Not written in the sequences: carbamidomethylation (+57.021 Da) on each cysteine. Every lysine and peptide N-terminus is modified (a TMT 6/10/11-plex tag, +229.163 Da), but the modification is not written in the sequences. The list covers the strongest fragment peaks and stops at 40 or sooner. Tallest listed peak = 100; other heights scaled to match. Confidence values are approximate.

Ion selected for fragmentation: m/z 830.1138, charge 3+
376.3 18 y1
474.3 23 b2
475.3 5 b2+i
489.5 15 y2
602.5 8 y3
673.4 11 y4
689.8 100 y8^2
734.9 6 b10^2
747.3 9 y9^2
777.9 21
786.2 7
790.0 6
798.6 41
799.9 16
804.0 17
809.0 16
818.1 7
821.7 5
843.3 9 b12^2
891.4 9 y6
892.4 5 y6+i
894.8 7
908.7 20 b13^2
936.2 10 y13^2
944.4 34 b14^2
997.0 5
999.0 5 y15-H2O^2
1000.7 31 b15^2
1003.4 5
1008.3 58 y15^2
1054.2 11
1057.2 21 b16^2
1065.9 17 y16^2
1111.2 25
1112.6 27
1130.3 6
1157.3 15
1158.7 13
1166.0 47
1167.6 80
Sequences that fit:
- EDGSGSAYDKESMAIIK (secure)
Mods: only the fixed ones
Formula: C99[13C]12H181N22[15N]3O36S
Monoisotopic mass: 2487.3135 Da
Bond coverage: 12 of 16
Taxon: Homo sapiens
Neutral mass: 2487.320 Da
Order not shown by the fragments: G3-S4, G5-Y8

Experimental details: The origin of the sample is Homo sapiens. Sample conditions: run type: fraction series; material: hiPSC-derived pancreatic endocrine cells and adult pancreatic islets (mixed in TMT pool); extract: basic pH reversed-phase peptide fraction. The protease here was trypsin. MS instrument: Orbitrap Fusion | fragmentation: CID. Expect fragment mass errors of up to 0.5 m/z.